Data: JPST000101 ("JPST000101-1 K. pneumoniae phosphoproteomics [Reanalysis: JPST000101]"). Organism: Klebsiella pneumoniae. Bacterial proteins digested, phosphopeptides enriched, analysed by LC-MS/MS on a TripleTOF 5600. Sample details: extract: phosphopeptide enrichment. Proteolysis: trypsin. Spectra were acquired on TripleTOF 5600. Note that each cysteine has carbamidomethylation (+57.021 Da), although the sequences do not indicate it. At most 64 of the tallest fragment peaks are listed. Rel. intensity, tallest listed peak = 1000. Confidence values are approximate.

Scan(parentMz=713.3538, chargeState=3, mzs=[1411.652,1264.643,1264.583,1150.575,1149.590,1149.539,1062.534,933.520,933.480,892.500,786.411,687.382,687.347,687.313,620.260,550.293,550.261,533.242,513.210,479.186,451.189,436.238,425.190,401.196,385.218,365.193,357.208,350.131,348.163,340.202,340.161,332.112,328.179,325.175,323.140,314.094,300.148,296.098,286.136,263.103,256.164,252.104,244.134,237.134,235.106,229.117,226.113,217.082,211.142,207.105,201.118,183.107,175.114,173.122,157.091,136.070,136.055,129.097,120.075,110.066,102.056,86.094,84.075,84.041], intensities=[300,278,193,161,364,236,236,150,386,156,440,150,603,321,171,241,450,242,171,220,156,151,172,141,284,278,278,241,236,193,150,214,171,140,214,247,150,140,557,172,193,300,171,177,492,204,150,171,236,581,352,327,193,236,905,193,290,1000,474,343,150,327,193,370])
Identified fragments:
ion	m/z
y2	365.19
y3	436.24
y5	687.35
y6	786.41
y7	933.48
y8	1062.53
y9	1149.54
y10	1264.58
y11	1411.65
b3	286.14
b4	385.22
y2-NH3	348.16
y4-NH3	533.24
imm(E)	102.06
Ranked matches:
1. GVEVVGVSFDSEFVHNAW[Trp->Kynurenin]R - 40%
2. something else - 60%
Measured neutral mass: 2137.040 Da